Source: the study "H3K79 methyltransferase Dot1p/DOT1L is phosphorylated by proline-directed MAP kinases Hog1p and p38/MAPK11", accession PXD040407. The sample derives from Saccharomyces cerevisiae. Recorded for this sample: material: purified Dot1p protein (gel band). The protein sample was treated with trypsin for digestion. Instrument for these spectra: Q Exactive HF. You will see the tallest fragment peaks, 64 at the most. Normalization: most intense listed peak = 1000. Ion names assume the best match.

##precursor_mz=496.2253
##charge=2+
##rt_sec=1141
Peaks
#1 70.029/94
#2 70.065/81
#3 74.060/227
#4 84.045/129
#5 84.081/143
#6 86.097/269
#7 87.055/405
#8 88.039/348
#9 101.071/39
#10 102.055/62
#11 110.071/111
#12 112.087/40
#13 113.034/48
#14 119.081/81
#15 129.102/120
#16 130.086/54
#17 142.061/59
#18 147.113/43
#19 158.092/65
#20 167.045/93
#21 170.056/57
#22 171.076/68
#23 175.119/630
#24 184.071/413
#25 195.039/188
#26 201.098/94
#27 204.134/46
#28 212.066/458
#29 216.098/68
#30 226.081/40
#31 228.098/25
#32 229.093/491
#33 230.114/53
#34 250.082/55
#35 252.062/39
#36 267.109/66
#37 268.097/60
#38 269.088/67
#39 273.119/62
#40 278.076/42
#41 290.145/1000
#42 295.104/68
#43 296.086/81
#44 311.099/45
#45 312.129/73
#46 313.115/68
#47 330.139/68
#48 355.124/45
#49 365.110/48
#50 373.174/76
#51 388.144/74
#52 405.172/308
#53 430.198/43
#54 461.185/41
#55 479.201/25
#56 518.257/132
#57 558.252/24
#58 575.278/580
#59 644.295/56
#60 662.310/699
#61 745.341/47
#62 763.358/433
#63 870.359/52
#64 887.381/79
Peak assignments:
m/z 175.119: y(1) +R
m/z 290.145: y(2) +D
m/z 405.172: y(3) +D
m/z 518.257: y(4) +I
m/z 575.278: y(5) +G
m/z 662.310: y(6) +S
m/z 763.358: y(7) +T
m/z 229.093: b(2) +NN
m/z 330.139: b(3) +T
m/z 158.092: y(1)-NH3
m/z 273.119: y(2)-NH3
m/z 388.144: y(3)-NH3
m/z 558.252: y(5)-NH3
m/z 644.295: y(6)-H2O
m/z 745.341: y(7)-H2O
m/z 373.174: y(7)-H2O²⁺
m/z 430.198: y(8)-H2O²⁺
m/z 212.066: b(2)-NH3
m/z 312.129: b(3)-H2O
m/z 313.115: b(3)-NH3
m/z 87.055: a(1)
m/z 201.098: a(2)
m/z 216.098: NT internal
m/z 74.060: immonium T
m/z 86.097: immonium L/I
m/z 88.039: immonium D
m/z 112.087: immonium R-NH3
Top candidate: NNTSGIDDR (near certain, 99%)
Mods: none; Chemical formula: C37H62N14O18; Calculated monoisotopic mass: 990.4367 Da; Explained intensity: 71%; Bond coverage: 7 of 8; Observed mass: 990.436 Da